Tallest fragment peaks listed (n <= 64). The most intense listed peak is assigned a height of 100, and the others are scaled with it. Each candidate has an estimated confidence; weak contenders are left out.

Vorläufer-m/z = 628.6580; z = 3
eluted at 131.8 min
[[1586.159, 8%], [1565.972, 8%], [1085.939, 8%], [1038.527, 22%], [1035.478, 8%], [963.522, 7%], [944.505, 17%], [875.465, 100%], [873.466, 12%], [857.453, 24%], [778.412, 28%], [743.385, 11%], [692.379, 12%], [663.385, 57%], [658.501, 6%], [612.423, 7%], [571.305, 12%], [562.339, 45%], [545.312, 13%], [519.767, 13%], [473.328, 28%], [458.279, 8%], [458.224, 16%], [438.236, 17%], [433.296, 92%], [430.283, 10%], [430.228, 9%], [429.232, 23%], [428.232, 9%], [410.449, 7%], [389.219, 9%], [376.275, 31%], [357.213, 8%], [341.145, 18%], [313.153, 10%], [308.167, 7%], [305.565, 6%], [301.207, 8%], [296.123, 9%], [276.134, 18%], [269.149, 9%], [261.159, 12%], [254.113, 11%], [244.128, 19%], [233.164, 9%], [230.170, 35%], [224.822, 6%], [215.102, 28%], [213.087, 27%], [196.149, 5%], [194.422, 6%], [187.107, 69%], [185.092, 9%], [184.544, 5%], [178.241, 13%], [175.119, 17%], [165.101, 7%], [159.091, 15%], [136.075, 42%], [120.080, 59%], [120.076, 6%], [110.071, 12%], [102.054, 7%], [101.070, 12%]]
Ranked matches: {"DVSGVLFQYPDTEGK(tmt)": "99%"}
Error: +0.3 ppm | Protein: Glycine cleavage system P protein (GLDC, A0ABI7X759) | Position in protein: 257-271 | Residues whose order the peaks leave open: D1-V2, S3-V5, F7-Q8
Fragment ions:
[[1586.159, 8%] = n/a, [1565.972, 8%] = n/a, [1085.939, 8%] = n/a, [1038.527, 22%] = y7+, [1035.478, 8%] = n/a, [963.522, 7%] = n/a, [944.505, 17%] = n/a, [875.465, 100%] = y6+, [873.466, 12%] = n/a, [857.453, 24%] = y6-H2O+, [778.412, 28%] = y5+, [743.385, 11%] = n/a, [692.379, 12%] = n/a, [663.385, 57%] = y4+, [658.501, 6%] = n/a, [612.423, 7%] = n/a, [571.305, 12%] = b6+, [562.339, 45%] = y3+, [545.312, 13%] = y3-NH3+, [519.767, 13%] = y7++, [473.328, 28%] = n/a, [458.279, 8%] = n/a, [458.224, 16%] = b5+, [438.236, 17%] = y6++, [433.296, 92%] = y2+, [430.283, 10%] = n/a, [430.228, 9%] = a5+, [429.232, 23%] = y6-H2O++, [428.232, 9%] = n/a, [410.449, 7%] = n/a, [389.219, 9%] = internal LFQ, [376.275, 31%] = y1+, [357.213, 8%] = internal SGVL, [341.145, 18%] = b4-H2O+, [313.153, 10%] = n/a, [308.167, 7%] = n/a, [305.565, 6%] = n/a, [301.207, 8%] = n/a, [296.123, 9%] = n/a, [276.134, 18%] = internal FQ, [269.149, 9%] = n/a, [261.159, 12%] = internal LF, [254.113, 11%] = n/a, [244.128, 19%] = internal VSG, [233.164, 9%] = internal LF-CO, [230.170, 35%] = intact tag, [224.822, 6%] = n/a, [215.102, 28%] = b2+, [213.087, 27%] = internal PD, [196.149, 5%] = n/a, [194.422, 6%] = n/a, [187.107, 69%] = a2+, [185.092, 9%] = internal PD-CO, [184.544, 5%] = n/a, [178.241, 13%] = n/a, [175.119, 17%] = n/a, [165.101, 7%] = n/a, [159.091, 15%] = n/a, [136.075, 42%] = immonium Y, [120.080, 59%] = immonium F, [120.076, 6%] = n/a, [110.071, 12%] = n/a, [102.054, 7%] = immonium E, [101.070, 12%] = immonium Q]

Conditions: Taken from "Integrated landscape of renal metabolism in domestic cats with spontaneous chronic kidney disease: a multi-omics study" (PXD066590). Sample species: Felis catus. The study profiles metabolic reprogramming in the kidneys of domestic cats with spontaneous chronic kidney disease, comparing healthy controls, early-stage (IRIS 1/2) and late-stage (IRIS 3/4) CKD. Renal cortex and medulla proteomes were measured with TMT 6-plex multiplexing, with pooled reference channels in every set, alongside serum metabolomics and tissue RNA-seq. Recorded for this sample: material: kidney cortex. Proteins were proteolysed with trypsin. The experiment used Orbitrap Fusion Lumos as its mass spectrometer.